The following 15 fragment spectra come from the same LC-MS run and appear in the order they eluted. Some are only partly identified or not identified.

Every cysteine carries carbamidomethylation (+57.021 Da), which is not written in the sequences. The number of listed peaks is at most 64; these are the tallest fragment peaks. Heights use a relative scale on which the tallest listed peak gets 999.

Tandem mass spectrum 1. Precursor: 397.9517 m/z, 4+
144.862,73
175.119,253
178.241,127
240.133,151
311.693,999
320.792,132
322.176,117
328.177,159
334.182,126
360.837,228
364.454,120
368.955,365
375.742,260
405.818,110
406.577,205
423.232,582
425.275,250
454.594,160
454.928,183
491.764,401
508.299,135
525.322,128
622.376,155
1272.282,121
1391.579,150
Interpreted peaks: {"y1": 175.119, "y4": 525.322, "y5": 622.376, "y5++": 311.693, "y6++": 375.742, "y7++": 425.275, "y4-NH3": 508.299}
Plausible peptides:
1. EGS(ph)EEKVKPPRPR, strong, 90%
PTMs: phosphorylation on S3; Calculated mass: 1587.7770 Da; Matched intensity: 38%; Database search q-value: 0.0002; Precursor neutral mass: 1587.778 Da

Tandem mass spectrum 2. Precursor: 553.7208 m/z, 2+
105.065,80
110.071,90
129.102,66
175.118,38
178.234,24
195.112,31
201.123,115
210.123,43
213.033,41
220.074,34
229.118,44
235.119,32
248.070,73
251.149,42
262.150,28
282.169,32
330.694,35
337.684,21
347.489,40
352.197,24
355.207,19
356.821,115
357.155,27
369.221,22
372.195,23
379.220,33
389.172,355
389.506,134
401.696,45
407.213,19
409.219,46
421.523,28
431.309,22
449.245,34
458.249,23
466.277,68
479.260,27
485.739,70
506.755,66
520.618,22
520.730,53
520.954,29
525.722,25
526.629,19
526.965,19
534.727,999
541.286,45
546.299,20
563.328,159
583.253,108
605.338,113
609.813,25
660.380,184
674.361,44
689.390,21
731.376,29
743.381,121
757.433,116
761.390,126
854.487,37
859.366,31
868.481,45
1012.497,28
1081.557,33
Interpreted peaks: {"y1": 175.118, "y2": 262.150, "y3": 409.219, "y5": 605.338, "y7": 859.366, "b2": 248.070, "y6-H3PO4": 674.361, "y6-H3PO4++": 337.684, "y7-H3PO4": 761.390, "a2": 220.074}
Plausible peptides:
1. SCSS(ph)PVFSR, strong, 90%
PTMs: phosphorylation on S4; Calculated mass: 1105.4264 Da; Matched intensity: 12%; Precursor neutral mass: 1105.427 Da

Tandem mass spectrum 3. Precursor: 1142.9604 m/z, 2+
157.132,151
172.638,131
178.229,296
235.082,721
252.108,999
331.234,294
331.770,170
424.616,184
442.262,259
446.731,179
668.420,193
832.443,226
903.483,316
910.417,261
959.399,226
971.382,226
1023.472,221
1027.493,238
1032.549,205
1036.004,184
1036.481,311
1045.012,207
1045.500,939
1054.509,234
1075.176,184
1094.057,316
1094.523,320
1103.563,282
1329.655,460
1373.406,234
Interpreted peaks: {"y3": 331.234, "y10": 832.443, "y11": 903.483, "y13": 1103.563, "y15": 1329.655, "b2": 252.108, "b2-NH3": 235.082}
Plausible peptides:
1. NHPGS(ph)DTS(ph)PEAEASSGGGGVALK, moderate, 65%
2. NHPGSDT(ph)S(ph)PEAEASSGGGGVALK, very weak, 20%
3. NHPGS(ph)DT(ph)SPEAEASSGGGGVALK, very weak, 5%
These differ only in where the modification sits.
Precursor neutral mass: 2283.906 Da

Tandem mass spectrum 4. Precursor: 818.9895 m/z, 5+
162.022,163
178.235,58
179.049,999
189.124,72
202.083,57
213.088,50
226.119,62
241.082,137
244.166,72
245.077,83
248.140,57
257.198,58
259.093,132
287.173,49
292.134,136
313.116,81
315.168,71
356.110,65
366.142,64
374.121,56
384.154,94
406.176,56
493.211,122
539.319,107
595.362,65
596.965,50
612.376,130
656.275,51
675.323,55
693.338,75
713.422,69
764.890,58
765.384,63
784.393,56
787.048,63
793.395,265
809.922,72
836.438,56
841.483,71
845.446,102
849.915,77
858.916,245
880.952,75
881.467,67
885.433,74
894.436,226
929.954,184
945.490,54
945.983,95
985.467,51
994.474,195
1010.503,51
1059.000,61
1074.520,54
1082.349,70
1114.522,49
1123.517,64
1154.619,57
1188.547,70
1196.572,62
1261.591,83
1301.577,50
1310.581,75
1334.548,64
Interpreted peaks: {"y2": 244.166, "y6": 612.376, "y7": 713.422, "y8": 841.483, "y11": 1154.619, "b3-H2O": 313.116, "b4-H2O": 384.154, "b13-H3PO4": 1261.591}
Plausible peptides:
1. ENSAAPS(ph)PGRPQSAS(ph)PAKEEQKSETLVNAQQTPLGTPK, very weak, 25%
2. ENS(ph)AAPSPGRPQSAS(ph)PAKEEQKSETLVNAQQTPLGTPK, very weak, 5%
3. ENSAAPS(ph)PGRPQSASPAKEEQKS(ph)ETLVNAQQTPLGTPK, very weak, 5%
These differ only in where the modification sits.
Precursor neutral mass: 4089.911 Da

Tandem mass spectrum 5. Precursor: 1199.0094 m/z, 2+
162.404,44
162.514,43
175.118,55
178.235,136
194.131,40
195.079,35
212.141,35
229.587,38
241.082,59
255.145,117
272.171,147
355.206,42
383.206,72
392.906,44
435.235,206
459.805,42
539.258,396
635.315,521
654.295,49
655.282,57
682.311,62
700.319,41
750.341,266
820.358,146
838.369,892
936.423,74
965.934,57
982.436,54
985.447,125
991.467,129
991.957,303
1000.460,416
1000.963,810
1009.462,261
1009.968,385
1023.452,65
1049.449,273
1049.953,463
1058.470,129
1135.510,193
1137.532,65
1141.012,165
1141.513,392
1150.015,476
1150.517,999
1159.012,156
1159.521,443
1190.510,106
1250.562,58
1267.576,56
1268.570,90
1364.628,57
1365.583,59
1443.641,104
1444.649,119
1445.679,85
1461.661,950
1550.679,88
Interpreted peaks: {"y1": 175.118, "y2": 272.171, "y3": 435.235, "y5": 635.315, "y6": 750.341, "y8": 936.423, "y9": 1023.452, "y11": 1267.576, "y12": 1364.628, "y13": 1461.661, "y18++": 1049.449, "b6": 682.311, "y2-NH3": 255.145, "y13-H2O": 1443.641, "y13-NH3": 1444.649, "y18-H3PO4++": 1000.460, "b8-H3PO4": 838.369, "p-H3PO4++": 1150.015, "p-NH3++": 1190.510, "internal PER": 383.206, "y18-H3PO4++ isotope": 1000.963, "y18++ isotope": 1049.953, "p-H3PO4++ isotope": 1150.517}
Plausible peptides:
1. SPDPERSS(ph)PPMLSADDAEYPR, strong, 95%
PTMs: phosphorylation on S8; Calculated mass: 2395.9992 Da; Matched intensity: 62%; Precursor neutral mass: 2396.004 Da

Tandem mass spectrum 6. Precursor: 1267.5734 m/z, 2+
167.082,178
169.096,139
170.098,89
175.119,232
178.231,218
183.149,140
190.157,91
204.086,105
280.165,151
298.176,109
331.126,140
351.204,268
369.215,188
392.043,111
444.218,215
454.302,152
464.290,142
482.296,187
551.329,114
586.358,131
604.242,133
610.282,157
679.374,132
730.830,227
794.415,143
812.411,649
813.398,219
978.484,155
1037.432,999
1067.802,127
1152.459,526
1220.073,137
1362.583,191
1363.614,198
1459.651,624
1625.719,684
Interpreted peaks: {"y1": 175.119, "y4": 444.218, "y5": 604.242, "y10": 1037.432, "b2": 169.096, "b4": 369.215, "b5": 482.296, "b8": 812.411, "b4-H2O": 351.204, "b5-H2O": 464.290, "b7-H2O": 679.374, "b10-H3PO4": 978.484, "a5": 454.302, "internal PIS-H2O": 280.165, "internal PIS": 298.176, "internal SQD": 331.126}
Plausible peptides:
1. APISLSQDPS(ph)PPLNGSTTSCGPDR, moderate, 80%
Precursor neutral mass: 2533.132 Da

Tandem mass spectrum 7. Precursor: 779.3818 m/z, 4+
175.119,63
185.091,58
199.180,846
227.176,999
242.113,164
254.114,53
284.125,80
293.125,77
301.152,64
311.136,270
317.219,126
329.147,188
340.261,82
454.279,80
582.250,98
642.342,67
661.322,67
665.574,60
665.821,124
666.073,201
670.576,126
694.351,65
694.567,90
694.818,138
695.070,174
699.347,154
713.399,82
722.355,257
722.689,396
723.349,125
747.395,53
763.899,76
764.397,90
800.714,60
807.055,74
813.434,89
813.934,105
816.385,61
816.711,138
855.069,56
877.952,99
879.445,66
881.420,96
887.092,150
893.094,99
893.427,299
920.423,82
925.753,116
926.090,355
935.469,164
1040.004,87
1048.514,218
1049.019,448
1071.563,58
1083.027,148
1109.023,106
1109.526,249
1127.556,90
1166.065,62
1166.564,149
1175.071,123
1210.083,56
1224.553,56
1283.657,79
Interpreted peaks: {"y3": 317.219, "y4": 454.279, "y7": 713.399, "y11": 1127.556, "y12": 1283.657, "y12++": 642.342, "y14++": 763.899, "y15++": 813.434, "y16++": 877.952, "y17++": 935.469, "y19++": 1048.514, "y19+++": 699.347, "y22+++": 816.385, "y26+++": 925.753, "y26++++": 694.567, "b2": 227.176, "b3": 340.261, "y19-NH3++": 1040.004, "y20-H3PO4++": 1083.027, "y22-H3PO4++": 1175.071, "a2": 199.180, "internal PGS": 242.113, "internal PGSS": 329.147, "y26++++ isotope": 694.818, "y26++++ 2nd isotope": 695.070, "y14++ isotope": 764.397, "y15++ isotope": 813.934, "y26+++ isotope": 926.090, "y19++ isotope": 1049.019}
Plausible peptides:
1. LLLPGSSPSS(ph)PEDEVKDREGEVTASHGLK, strong, 95%
PTMs: phosphorylation on S10; Calculated mass: 3113.4918 Da; Matched intensity: 58%; Precursor neutral mass: 3113.498 Da

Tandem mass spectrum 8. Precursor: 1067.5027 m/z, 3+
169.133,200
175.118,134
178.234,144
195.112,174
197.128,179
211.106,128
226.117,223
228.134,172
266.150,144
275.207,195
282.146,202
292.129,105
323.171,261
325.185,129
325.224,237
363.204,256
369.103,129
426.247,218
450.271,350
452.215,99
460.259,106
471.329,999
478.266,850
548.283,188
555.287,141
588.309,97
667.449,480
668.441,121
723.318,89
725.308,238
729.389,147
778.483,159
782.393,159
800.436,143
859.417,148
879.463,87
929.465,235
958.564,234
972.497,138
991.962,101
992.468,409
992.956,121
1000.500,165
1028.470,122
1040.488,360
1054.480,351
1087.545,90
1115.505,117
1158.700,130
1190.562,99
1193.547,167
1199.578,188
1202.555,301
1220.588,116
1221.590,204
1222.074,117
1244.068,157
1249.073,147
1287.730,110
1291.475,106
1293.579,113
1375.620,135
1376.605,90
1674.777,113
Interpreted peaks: {"y2": 275.207, "y4": 471.329, "y6": 667.449, "y8": 958.564, "y11": 1287.730, "b2": 228.134, "b3": 325.185, "y7-NH3": 778.483, "y23-H3PO4++": 1199.578, "b2-NH3": 211.106, "b6-H2O": 588.309, "internal PGA": 226.117, "internal PPS": 282.146, "internal QPP": 323.171, "internal PVK": 325.224, "internal PPGAE": 452.215, "internal PPSPV": 478.266}
Plausible peptides:
1. VQPPSPVPPGAEASDSS(ph)DDESLYQPVPVKK, very weak, 30%
2. VQPPSPVPPGAEASDS(ph)SDDESLYQPVPVKK, very weak, 25%
3. VQPPSPVPPGAEAS(ph)DSSDDESLYQPVPVKK, very weak, 25%
4. VQPPS(ph)PVPPGAEASDSSDDESLYQPVPVKK, very weak, 10%
These differ only in where the modification sits.
Precursor neutral mass: 3199.486 Da

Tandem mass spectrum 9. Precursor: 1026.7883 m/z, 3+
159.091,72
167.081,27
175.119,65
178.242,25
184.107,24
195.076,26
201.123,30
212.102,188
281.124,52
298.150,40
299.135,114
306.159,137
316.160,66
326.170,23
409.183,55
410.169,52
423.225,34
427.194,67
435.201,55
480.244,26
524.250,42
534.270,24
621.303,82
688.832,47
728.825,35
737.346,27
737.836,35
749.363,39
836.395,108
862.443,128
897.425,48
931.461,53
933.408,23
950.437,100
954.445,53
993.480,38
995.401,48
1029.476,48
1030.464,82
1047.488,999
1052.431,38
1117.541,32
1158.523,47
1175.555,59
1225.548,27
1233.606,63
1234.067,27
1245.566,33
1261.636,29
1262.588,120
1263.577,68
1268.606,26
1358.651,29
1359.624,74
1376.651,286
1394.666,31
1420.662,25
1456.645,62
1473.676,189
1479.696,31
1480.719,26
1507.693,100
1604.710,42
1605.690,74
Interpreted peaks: {"y1": 175.119, "y2": 306.159, "y3": 435.201, "y4": 534.270, "y5": 621.303, "y6": 749.363, "y7": 836.395, "y8": 950.437, "y9": 1047.488, "y9++": 524.250, "y10": 1175.555, "y11": 1262.588, "y13": 1473.676, "y13++": 737.346, "y14": 1604.710, "b8": 995.401, "b9": 1052.431, "b12": 1359.624, "b13++": 737.836, "b14": 1605.690, "y8-NH3": 933.408, "y9-H2O": 1029.476, "y9-NH3": 1030.464, "y10-NH3": 1158.523, "y11-NH3": 1245.566, "b8-H3PO4": 897.425, "b9-H3PO4": 954.445, "b12-H3PO4": 1261.636, "b13-H3PO4": 1376.651, "b13-H2O": 1456.645, "b13-H3PO4++": 688.832, "b13-H2O++": 728.825, "b14-H3PO4": 1507.693, "internal PN-CO": 184.107, "internal PN": 212.102, "internal PNS-H2O": 281.124, "internal PNS": 299.135, "internal PID": 326.170, "internal PPID": 423.225, "internal PNSQ": 427.194, "Imm-W": 159.091}
Plausible peptides:
1. TGTWS(ph)PERGPPIDMPNSQPNSQSVEMR, moderate, 65%
2. T(ph)GTWSPERGPPIDMPNSQPNSQSVEMR, very weak, 15%
3. TGT(ph)WSPERGPPIDMPNSQPNSQSVEMR, very weak, 15%
These differ only in where the modification sits.
Precursor neutral mass: 3077.343 Da

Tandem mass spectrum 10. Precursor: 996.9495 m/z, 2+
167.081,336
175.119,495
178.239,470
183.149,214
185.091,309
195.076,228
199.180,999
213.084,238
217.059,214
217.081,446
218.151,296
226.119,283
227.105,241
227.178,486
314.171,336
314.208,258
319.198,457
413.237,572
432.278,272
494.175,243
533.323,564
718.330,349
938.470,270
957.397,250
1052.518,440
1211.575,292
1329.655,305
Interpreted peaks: {"y2": 218.151, "y3": 319.198, "y4": 432.278, "y5": 533.323, "y8": 938.470, "y9": 1052.518, "b2": 227.178, "b3": 314.208, "a2": 199.180, "internal SE": 217.081}
Plausible peptides:
1. LISESS(ph)PM(ox)NEFETLTAK, moderate, 70%
2. LISES(ph)SPM(ox)NEFETLTAK, very weak, 25%
These differ only in where the modification sits.
Precursor neutral mass: 1991.884 Da

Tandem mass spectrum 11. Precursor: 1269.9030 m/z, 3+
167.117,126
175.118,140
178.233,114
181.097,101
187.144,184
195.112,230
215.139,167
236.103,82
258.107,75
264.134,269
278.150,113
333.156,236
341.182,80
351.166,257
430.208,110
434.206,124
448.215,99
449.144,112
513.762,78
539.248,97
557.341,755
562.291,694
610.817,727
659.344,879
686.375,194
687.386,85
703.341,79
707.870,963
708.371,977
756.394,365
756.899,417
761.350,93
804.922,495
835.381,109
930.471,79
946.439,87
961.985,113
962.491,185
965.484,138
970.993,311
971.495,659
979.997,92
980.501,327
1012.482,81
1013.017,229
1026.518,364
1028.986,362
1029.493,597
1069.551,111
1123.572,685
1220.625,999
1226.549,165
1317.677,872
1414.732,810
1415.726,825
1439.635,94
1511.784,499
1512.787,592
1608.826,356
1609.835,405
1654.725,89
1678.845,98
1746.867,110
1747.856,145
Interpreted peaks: {"y1": 175.118, "y5": 557.341, "y6": 686.375, "y9": 1026.518, "y9++": 513.762, "y10": 1123.572, "y10++": 562.291, "y11": 1220.625, "y11++": 610.817, "y12": 1317.677, "y12++": 659.344, "y13": 1414.732, "y13++": 707.870, "y14": 1511.784, "y14++": 756.394, "y15": 1608.826, "y15++": 804.922, "y19++": 1028.986, "b2": 215.139, "y19-H3PO4++": 979.997, "b4-H2O": 341.182, "b7-H3PO4": 703.341, "a2": 187.144, "internal PP-CO": 167.117, "internal PP": 195.112, "internal PPSS(ph)": 449.144, "y13++ isotope": 708.371, "y14++ isotope": 756.899, "y19++ isotope": 1029.493, "y13 isotope": 1415.726, "y14 isotope": 1512.787, "y15 isotope": 1609.835}
Plausible peptides:
1. TLGSQS(ph)FNTSDSTMLTPPSS(ph)PPPPPPPNEEPATLR, very weak, 15%
2. TLGSQSFNTS(ph)DSTMLTPPSS(ph)PPPPPPPNEEPATLR, very weak, 10%
3. TLGS(ph)QSFNTSDSTMLTPPSS(ph)PPPPPPPNEEPATLR, very weak, 10%
4. TLGSQSFNTSDSTMLT(ph)PPSS(ph)PPPPPPPNEEPATLR, very weak, 10%
These differ only in where the modification sits.
Precursor neutral mass: 3806.687 Da

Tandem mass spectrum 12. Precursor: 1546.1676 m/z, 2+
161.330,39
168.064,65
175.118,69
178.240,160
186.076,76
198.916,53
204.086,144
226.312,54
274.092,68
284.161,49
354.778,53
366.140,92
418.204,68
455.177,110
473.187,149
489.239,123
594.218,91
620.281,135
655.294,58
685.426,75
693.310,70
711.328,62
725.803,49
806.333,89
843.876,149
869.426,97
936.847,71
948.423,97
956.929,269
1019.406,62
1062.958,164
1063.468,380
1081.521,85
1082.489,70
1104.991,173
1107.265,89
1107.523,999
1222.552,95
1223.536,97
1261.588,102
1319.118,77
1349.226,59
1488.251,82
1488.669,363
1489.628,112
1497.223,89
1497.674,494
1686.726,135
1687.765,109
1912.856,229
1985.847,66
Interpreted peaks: {"y1": 175.118, "y3": 418.204, "y4": 489.239, "y5": 620.281, "y9": 1107.523, "y10": 1222.552, "y12": 1488.669, "y14": 1686.726, "y14++": 843.876, "y16": 1912.856, "y16++": 956.929, "y18++": 1062.958, "b4": 473.187, "y16-NH3++": 948.423, "b4-H2O": 455.177, "b6-H2O": 655.294, "b8-H3PO4": 869.426, "b10-H3PO4": 1081.521, "y18++ isotope": 1063.468}
Plausible peptides:
1. ELDDISLT(ph)PDPEPTHEDPNYLMANER, moderate, 65%
2. ELDDIS(ph)LTPDPEPTHEDPNYLMANER, very weak, 25%
These differ only in where the modification sits.
Precursor neutral mass: 3090.321 Da

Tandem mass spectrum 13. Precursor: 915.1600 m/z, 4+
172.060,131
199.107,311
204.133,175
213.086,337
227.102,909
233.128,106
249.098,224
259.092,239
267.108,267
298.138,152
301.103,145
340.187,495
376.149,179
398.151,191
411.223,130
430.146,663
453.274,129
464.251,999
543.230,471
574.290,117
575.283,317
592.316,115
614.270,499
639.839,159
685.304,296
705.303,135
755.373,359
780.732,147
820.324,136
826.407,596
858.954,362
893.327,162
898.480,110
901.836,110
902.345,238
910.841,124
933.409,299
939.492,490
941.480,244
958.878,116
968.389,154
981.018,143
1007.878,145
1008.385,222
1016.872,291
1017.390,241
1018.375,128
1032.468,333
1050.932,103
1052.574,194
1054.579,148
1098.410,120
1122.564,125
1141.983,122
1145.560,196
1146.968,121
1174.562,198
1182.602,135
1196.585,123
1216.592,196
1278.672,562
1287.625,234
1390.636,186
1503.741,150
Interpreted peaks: {"y2": 204.133, "y4": 464.251, "y6": 755.373, "y7": 826.407, "y8": 939.492, "y9": 1052.574, "y11": 1278.672, "y11++": 639.839, "b2": 267.108, "b3": 398.151, "b15++": 910.841, "b17++": 1016.872, "b18++": 1098.410, "y5-NH3": 575.283, "b2-H2O": 249.098, "b15-H2O++": 901.836, "b17-H2O++": 1007.878, "internal APE": 298.138, "internal PEI": 340.187, "internal PDY": 376.149, "internal IAPE": 411.223, "b15-H2O++ isotope": 902.345, "b17-H2O++ isotope": 1008.385}
Plausible peptides:
1. EHMM(ox)DGVTTRTFCGT(ph)PDYIAPEIIAYQPYGK, very weak, 35%
2. EHMM(ox)DGVT(ph)TRTFCGTPDYIAPEIIAYQPYGK, very weak, 20%
3. EHMM(ox)DGVTT(ph)RTFCGTPDYIAPEIIAYQPYGK, very weak, 15%
4. EHMM(ox)DGVTTRTFCGTPDY(ph)IAPEIIAYQPYGK, very weak, 10%
These differ only in where the modification sits.
Precursor neutral mass: 3656.611 Da

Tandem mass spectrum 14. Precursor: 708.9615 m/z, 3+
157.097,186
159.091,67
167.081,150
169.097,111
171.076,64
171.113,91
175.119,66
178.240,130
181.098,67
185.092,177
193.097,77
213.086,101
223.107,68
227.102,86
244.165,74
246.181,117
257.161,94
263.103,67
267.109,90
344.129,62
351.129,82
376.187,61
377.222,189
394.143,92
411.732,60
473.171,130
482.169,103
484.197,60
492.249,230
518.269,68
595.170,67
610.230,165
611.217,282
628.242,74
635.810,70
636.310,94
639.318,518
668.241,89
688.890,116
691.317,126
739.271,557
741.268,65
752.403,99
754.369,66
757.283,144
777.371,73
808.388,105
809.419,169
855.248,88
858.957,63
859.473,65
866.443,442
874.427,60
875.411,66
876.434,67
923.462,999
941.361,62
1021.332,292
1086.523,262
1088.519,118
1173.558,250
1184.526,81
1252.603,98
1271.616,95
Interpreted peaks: {"y2": 246.181, "y3": 377.222, "y4": 492.249, "y5": 639.318, "y6": 752.403, "y7": 809.419, "y8": 866.443, "y9": 923.462, "y10": 1086.523, "y11": 1173.558, "y12++": 635.810, "b6": 595.170, "b8": 855.248, "y12-H2O": 1252.603, "y13-H2O++": 691.317, "b7-H3PO4": 628.242, "b8-H3PO4": 757.283, "b10-H3PO4": 941.361, "b10-H2O": 1021.332, "internal PS-CO": 157.097, "internal PS-H2O": 167.081, "internal GL": 171.113, "internal PS": 185.092, "internal PD": 213.086, "internal EP": 227.102, "internal FD": 263.103, "internal PDM": 344.129, "internal LFD": 376.187, "internal FDM": 394.143, "internal PDME": 473.171, "y12++ isotope": 636.310}
Plausible peptides:
1. GASS(ph)PDMEPSYGGGLFDMVK, strong, 85%
2. GAS(ph)SPDMEPSYGGGLFDMVK, very weak, 15%
These differ only in where the modification sits.
PTMs: phosphorylation on S4; Calculated mass: 2123.8581 Da; Matched intensity: 62%; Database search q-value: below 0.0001; Precursor neutral mass: 2123.863 Da

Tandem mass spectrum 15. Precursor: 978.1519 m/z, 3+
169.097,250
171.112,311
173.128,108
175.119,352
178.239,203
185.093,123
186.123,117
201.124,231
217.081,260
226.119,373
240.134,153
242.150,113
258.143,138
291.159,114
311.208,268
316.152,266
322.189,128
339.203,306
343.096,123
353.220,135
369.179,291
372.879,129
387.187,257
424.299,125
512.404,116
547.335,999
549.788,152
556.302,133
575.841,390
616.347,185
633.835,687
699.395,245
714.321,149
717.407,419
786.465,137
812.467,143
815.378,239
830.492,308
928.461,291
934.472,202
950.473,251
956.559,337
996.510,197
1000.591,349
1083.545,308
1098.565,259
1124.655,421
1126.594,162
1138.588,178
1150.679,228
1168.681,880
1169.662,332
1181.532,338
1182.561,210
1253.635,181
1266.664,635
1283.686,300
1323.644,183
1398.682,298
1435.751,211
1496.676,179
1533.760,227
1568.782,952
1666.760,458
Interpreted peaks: {"y1": 175.119, "y2": 322.189, "y4": 547.335, "y6": 815.378, "y7": 928.461, "y9": 1098.565, "y9++": 549.788, "y11": 1266.664, "y11++": 633.835, "b2": 171.112, "b3": 258.143, "b4": 387.187, "b15": 1666.760, "y5-H3PO4": 616.347, "y6-H3PO4": 717.407, "y7-H3PO4": 830.492, "y9-H3PO4": 1000.591, "y11-H3PO4": 1168.681, "b3-H2O": 240.134, "b4-H2O": 369.179, "b12-H3PO4": 1253.635, "b15-H3PO4": 1568.782, "internal PA": 169.097, "internal SL-CO": 173.128, "internal SL": 201.124, "internal SE": 217.081, "internal PAG": 226.119, "internal AGL": 242.150, "internal VSE": 316.152, "internal PAGL": 339.203}
Plausible peptides:
1. AVSEVS(ph)INRSLDSLDPAGLLTS(ph)PKFR, weak, 55%
2. AVSEVSINRS(ph)LDSLDPAGLLTS(ph)PKFR, very weak, 25%
These differ only in where the modification sits.
Precursor neutral mass: 2931.434 Da

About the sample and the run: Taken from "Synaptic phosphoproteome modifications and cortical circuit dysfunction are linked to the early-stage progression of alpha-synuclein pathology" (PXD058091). The sample under study is from Mus musculus. Sample details: strain: C57; material: sensorimotor cortex homogenate; treatment: alpha-synuclein preformed fibrils; time: 3 months post-injection; extract: phosphopeptide enrichment (PolyMAC). Digestion of the proteins employed trypsin. Fragmentation was carried out by HCD, with Orbitrap Fusion Lumos as the instrument.